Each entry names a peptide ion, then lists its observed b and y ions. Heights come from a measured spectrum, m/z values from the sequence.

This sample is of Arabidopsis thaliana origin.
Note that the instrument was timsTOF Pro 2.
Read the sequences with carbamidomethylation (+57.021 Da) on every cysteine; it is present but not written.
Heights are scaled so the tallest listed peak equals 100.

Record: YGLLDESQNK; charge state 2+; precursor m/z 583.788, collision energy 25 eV
334.18 = 90 (b3)
389.21 = 100 (y3)
447.26 = 45 (b4)
476.25 = 53 (y4)
562.29 = 69 (b5)
605.29 = 16 (y5)
720.32 = 48 (y6)
778.36 = 23 (b7)
833.40 = 40 (y7)
946.48 = 37 (y8)
1003.51 = 62 (y9)

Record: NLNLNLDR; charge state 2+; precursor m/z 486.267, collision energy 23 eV
342.18 = 100 (b3)
403.23 = 45 (y3)
517.27 = 66 (y4)
630.36 = 34 (y5)
744.40 = 82 (y6)
857.48 = 7 (y7)

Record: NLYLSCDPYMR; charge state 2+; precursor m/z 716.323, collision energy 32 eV
306.16 = 79 (y2)
391.20 = 90 (b3)
504.28 = 65 (b4)
566.28 = 71 (y4)
841.33 = 100 (y6)
928.37 = 70 (y7)
1041.45 = 84 (y8)

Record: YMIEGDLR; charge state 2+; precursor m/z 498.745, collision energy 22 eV
288.20 = 36 (y2)
408.20 = 64 (b3)
460.25 = 71 (y4)
537.24 = 57 (b4)
589.29 = 100 (y5)
702.38 = 78 (y6)
833.42 = 69 (y7)

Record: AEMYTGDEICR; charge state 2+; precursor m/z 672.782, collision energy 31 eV
332.13 = 100 (b3)
448.23 = 48 (y3)
495.19 = 47 (b4)
692.30 = 39 (y5)
749.32 = 44 (y6)
850.37 = 86 (y7)
1010.41 = 57 (b9)
1013.44 = 28 (y8)
1144.48 = 36 (y9)
1170.44 = 37 (b10)

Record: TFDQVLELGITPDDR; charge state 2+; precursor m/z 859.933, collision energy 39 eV
492.21 = 46 (b4)
502.23 = 100 (y4)
591.28 = 40 (b5)
603.27 = 49 (y5)
704.36 = 32 (b6)
716.36 = 32 (y6)
773.38 = 50 (y7)
833.40 = 46 (b7)
886.46 = 33 (y8)
946.49 = 39 (b8)
1003.51 = 37 (b9)
1015.51 = 39 (y9)
1128.59 = 47 (y10)
1227.66 = 28 (y11)

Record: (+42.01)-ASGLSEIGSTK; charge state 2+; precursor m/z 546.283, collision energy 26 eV
258.11 = 89 (b3)
335.19 = 53 (y3)
371.19 = 40 (b4)
392.21 = 39 (y4)
458.22 = 39 (b5)
505.30 = 26 (y5)
634.34 = 71 (y6)
700.35 = 36 (b7)
721.37 = 100 (y7)
834.46 = 31 (y8)
891.48 = 49 (y9)
978.51 = 6 (y10)

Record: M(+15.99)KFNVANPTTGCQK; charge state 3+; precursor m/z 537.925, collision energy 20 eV
396.19 = 100 (y7^2)
459.73 = 60 (b8^2)
492.22 = 67 (y4)
510.25 = 72 (b9^2)
538.26 = 70 (y10^2)
593.27 = 81 (y5)
636.32 = 6 (b5)
694.32 = 37 (y6)
707.35 = 25 (b6)
791.37 = 62 (y7)
821.40 = 54 (b7)
905.41 = 35 (y8)

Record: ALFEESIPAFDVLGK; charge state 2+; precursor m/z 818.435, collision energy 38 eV
317.22 = 28 (y3)
461.24 = 61 (b4)
531.31 = 25 (y5)
590.28 = 67 (b5)
677.31 = 51 (b6)
678.38 = 41 (y6)
846.47 = 100 (y8)
959.56 = 50 (y9)
1046.59 = 23 (y10)
1175.63 = 19 (y11)
1304.67 = 38 (y12)
1432.74 = 13 (b13)
1451.74 = 37 (y13)